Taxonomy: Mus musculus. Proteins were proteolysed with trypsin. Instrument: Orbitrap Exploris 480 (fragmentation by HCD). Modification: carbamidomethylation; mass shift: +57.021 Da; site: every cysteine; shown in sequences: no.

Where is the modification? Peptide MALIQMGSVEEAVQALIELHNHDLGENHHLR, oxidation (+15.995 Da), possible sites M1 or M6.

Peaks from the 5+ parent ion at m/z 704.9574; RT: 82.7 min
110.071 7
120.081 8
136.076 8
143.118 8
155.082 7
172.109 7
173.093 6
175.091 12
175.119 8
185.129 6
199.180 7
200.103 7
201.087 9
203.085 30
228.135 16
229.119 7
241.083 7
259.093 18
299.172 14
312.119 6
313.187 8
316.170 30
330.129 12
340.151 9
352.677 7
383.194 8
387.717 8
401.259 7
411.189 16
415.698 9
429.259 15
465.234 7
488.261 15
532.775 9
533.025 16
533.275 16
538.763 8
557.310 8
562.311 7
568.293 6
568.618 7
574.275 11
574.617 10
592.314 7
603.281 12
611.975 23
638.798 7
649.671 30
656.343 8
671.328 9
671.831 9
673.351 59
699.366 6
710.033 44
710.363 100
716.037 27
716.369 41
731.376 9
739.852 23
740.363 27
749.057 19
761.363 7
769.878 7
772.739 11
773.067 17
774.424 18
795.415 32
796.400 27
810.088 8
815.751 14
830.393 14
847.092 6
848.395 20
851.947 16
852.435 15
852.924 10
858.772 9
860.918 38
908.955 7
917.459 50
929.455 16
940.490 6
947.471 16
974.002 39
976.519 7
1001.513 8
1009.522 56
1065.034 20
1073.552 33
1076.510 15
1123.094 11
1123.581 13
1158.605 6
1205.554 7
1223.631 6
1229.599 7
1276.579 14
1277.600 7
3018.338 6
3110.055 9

Looking at b2 at 203.085, b3 at 316.170 and b4 at 429.259, the match is with M6, not with M1. M6 is the site: MALIQM[Oxidation]GSVEEAVQALIELHNHDLGENHHLR.

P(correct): 99%
Fragment annotation: y17+++ 673.35 | y17++ 1009.52 | y15++ 917.46 | y18+++ isotope 716.37 | y16++ 974.00 | y14++ 860.92 | y18++ 1073.55 | b2 203.09 | y16+++ 649.67 | b3 316.17 | y18+++ 716.04 | y13++ 796.40 | y12++ 739.85 | y15+++ 611.98 | b8 848.40 | y18-NH3++ 1065.03 | y19+++ 749.06 | int EE 259.09 | y20+++ isotope 773.07 | b9 947.47 | b9-H2O 929.46 | int VQ 228.14 | b10 1076.51 | b4 429.26 | y8++ 488.26 | b12 1276.58 | b8-H2O 830.39 | int AVQ 299.17 | y21+++ 815.75 | a2 175.09 | int EEA 330.13 | y14+++ 574.28 | y20+++ 772.74 | y19++ 1123.09 | int EA 201.09 | y11++ isotope 671.83 | y11++ 671.33 | y22+++ 858.77 | y1 175.12 | b5 557.31 | int QAL 313.19 | a4 401.26 | immonium H 110.07 | int QA 200.10 | b7 761.36 | int EE-H2O 241.08 | y15-NH3++ 908.96 | b11 1205.55 | int QA-CO 172.11 | int VE 229.12 | int EEA-H2O 312.12 | y20++ 1158.61 | int AL 185.13 | int EA-CO 173.09